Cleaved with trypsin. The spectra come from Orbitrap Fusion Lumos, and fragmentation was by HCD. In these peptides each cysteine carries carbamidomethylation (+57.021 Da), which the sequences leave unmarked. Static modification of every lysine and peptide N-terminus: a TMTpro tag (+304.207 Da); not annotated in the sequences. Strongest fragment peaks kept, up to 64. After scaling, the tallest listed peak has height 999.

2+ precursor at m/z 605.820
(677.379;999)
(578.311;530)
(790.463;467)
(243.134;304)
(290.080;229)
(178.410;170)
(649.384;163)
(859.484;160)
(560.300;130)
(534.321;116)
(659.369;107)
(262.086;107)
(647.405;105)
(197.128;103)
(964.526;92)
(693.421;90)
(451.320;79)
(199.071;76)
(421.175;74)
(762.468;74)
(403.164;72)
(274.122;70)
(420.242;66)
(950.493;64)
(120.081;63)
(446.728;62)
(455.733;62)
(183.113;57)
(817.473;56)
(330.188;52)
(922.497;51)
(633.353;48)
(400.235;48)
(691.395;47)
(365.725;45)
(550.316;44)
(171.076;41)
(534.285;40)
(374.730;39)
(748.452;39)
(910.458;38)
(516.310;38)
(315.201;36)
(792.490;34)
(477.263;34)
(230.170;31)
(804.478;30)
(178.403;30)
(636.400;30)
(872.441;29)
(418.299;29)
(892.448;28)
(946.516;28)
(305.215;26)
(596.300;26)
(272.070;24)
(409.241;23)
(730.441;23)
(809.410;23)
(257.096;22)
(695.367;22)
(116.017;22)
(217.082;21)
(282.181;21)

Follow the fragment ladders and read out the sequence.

The precursor, m/z 605.820 with charge state 2+, has neutral mass 1209.625 Da.

b-ion series, N-terminus onward, starting at 1.007 (a proton):
b1 420.242: +419.235 = D with the terminal +304.21
b2 477.263: +57.021 = G
b3 578.311: +101.048 = T
b4 677.379: +99.068 = V
b5 790.463: +113.084 = L/I
b6 950.493: +160.030 = C(+57.02)
MH+ minus water minus the last b ion: 242.13 = tentatively E + L/I, order unknown

Sequence with mass gaps: DGTVLC{242.13}. Any L could be I.

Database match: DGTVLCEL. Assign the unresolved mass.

242.13 Da is EL, whose residues add up to 242.127.
Peptide mass: 1209.624 Da (calculated).

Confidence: 99%
Ion assignments: [(421.18, "y3"), (420.24, "b1"), (477.26, "b2"), (578.31, "b3"), (677.38, "b4"), (790.46, "b5"), (950.49, "b6"), (243.13, "y2-H2O"), (403.16, "y3-H2O"), (560.30, "b3-H2O"), (659.37, "b4-H2O"), (550.32, "a3"), (649.38, "a4"), (762.47, "a5"), (922.50, "a6"), (262.09, "internal CE-CO"), (272.07, "internal CE-H2O"), (274.12, "internal LC"), (290.08, "internal CE"), (305.22, "intact tag")]